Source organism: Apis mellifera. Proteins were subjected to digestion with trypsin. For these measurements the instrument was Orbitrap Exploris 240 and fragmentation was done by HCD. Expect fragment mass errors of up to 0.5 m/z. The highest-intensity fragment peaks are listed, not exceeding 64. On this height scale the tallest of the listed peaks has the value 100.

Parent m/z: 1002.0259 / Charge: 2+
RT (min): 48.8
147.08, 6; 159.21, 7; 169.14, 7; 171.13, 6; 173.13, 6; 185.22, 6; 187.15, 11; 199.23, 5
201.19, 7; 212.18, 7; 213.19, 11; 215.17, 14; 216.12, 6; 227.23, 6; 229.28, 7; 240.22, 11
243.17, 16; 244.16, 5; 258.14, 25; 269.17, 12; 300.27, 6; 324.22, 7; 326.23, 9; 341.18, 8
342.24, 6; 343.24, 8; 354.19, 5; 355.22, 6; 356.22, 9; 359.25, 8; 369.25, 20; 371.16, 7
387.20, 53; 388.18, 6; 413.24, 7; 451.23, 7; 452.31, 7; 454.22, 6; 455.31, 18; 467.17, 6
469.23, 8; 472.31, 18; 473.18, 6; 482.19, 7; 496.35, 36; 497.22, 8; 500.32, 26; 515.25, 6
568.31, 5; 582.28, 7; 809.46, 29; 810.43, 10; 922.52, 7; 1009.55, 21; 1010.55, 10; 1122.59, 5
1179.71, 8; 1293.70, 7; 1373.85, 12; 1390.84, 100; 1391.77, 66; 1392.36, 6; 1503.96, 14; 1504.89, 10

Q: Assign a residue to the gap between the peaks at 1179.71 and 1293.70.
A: Delta = 113.99; match: asparagine (N) (residue mass 114.04).

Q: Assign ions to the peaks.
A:
496.35	y4
809.46	y7 +PTD
922.52	y8 +L
1009.55	y9 +S
1122.59	y10 +I
1179.71	y11 +G
1293.70	y12 +N
1390.84	y13 +P
1503.96	y14 +L
258.14	b3 +SGL
387.20	b4 +E
500.32	b5 +I
215.17	y2-17
240.22	b3-18
369.25	b4-18
482.19	b5-18
359.25	a4
472.31	a5
388.18	b4 isotope
497.22	y4 isotope
810.43	y7 isotope
1010.55	y9 isotope
1391.77	y13 isotope
1504.89	y14 isotope

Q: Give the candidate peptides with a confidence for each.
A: SGLEILPNGISLPTDYTGR [0.99]

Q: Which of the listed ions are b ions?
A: b3, b4 and b5.